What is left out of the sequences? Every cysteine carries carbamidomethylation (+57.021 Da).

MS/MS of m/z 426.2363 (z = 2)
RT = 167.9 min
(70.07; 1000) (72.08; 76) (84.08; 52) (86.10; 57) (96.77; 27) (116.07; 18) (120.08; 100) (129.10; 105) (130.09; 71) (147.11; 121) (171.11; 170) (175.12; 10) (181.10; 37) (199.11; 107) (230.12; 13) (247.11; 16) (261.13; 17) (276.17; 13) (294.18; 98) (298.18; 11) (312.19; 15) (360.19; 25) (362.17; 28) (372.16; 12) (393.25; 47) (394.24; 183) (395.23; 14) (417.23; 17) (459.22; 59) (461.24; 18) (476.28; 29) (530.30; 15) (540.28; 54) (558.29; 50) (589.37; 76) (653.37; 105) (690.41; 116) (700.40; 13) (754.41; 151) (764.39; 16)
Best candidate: PTLM(ox)VFK
Estimated confidence: almost certain, 99%
Could also be: none
Mass error: -4.9 ppm; Cleavages seen: 6 of 6; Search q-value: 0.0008; Peptide ends: one end was not made by the enzyme; Order not shown by the fragments: none
Peaks accounted for: y(1) 147.11; y(2) 294.18; y(3) 393.25; y(4) 540.28; y(5) 653.37; y(6) 754.41; b(2) 199.11; b(3) 312.19; b(4) 459.22; b(5) 558.29; y(1)-18 129.10; y(1)-17 130.09; y(2)-18 276.17; y(4)-64 476.28; y(5)-64 589.37; y(6)-64 690.41; b(2)-18 181.10; b(4)-64 395.23; a(2) 171.11; a(5) 530.30; p-64^2+ 394.24; p-18^2+ 417.23; internal-M(ox)V 247.11; internal-LM(ox) 261.13; internal-LM(ox)V 360.19; internal-TLM(ox) 362.17; internal-TLM(ox)V 461.24; Imm-P 70.07; Imm-V 72.08; Imm-K-17 84.08; Imm-L/I 86.10; Imm-F 120.08

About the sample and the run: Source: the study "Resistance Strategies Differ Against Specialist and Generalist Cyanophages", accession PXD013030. The sample: organism: Synechococcus; treatment: cyanophage infection. Digestion enzyme: trypsin. Instrument: Q Exactive (fragmentation by HCD).